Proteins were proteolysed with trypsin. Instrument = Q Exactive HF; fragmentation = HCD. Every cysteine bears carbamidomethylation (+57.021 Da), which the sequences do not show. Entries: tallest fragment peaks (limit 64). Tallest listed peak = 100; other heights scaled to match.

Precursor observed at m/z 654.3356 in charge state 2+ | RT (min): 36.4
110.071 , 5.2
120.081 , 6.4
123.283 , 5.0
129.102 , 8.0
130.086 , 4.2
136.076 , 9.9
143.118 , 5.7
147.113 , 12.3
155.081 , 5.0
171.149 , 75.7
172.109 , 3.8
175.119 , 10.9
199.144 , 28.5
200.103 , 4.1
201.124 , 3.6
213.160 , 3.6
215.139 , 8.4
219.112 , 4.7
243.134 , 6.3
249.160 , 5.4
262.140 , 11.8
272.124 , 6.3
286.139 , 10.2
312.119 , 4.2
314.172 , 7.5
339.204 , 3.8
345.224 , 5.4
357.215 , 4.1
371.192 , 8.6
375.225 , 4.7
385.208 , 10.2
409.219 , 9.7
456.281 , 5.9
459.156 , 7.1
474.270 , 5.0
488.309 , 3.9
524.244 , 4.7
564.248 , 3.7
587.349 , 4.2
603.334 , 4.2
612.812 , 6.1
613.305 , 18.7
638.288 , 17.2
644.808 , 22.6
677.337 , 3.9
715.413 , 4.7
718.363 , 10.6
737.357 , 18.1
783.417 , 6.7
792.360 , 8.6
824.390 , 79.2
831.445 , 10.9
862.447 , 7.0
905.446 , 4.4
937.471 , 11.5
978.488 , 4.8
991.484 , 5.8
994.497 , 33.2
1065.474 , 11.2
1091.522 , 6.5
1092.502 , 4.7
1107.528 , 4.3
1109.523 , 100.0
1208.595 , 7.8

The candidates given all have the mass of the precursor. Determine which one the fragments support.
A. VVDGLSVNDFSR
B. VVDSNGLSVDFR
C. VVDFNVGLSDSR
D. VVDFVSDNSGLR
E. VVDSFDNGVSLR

Chosen: A (VVDGLSVNDFSR).

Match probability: 0.99
Identified fragments:
immonium F 120.081
a2 171.149
y1 175.119
b2 199.144
LS internal 201.124
VDG internal 272.124
DGL internal 286.139
b3 314.172
GLSV internal 357.215
b4 371.192
VDGL internal 385.208
y3 409.219
y4 524.244
y5 638.288
y6 737.357
y7 824.390
y8 937.471
y9 994.497
y10-H2O 1091.522
y10-NH3 1092.502
y10 1109.523
y11 1208.595